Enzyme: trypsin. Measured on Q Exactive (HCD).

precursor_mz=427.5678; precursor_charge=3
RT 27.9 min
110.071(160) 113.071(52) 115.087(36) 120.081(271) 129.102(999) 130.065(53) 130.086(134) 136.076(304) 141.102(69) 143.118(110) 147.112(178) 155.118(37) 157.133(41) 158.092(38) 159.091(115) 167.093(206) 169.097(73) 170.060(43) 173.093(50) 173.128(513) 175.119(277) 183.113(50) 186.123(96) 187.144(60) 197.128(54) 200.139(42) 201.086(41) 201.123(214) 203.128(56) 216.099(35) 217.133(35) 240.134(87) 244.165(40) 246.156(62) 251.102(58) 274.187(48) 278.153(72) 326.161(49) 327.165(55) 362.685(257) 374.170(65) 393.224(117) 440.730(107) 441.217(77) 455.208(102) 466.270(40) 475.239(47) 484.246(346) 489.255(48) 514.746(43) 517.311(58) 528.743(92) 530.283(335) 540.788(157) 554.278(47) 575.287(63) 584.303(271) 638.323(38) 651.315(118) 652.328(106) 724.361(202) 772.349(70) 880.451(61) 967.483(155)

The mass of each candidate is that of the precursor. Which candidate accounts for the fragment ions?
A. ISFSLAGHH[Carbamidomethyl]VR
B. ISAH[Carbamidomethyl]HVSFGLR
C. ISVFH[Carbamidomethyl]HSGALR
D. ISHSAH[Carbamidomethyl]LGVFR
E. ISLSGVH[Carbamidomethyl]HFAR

E
Counting the matched b and y ions gives 5 for A, 4 for B, 4 for C, 5 for D and 13 for E.

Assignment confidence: very likely
Fragment ions: 175.119 = y1 +R, 246.156 = y2 +A, 393.224 = y3 +F, 530.283 = y4 +H, 724.361 = y5 +H[Carbamidomethyl], 362.685 = y5²⁺, 880.451 = y7 +GV, 440.730 = y7²⁺, 967.483 = y8 +S, 484.246 = y8²⁺, 540.788 = y9²⁺ +L, 584.303 = y10²⁺ +S, 201.123 = b2 +IS, 158.092 = y1-NH3, 475.239 = y8-H2O²⁺, 183.113 = b2-H2O, 173.128 = a2, 110.071 = immonium H, 120.081 = immonium F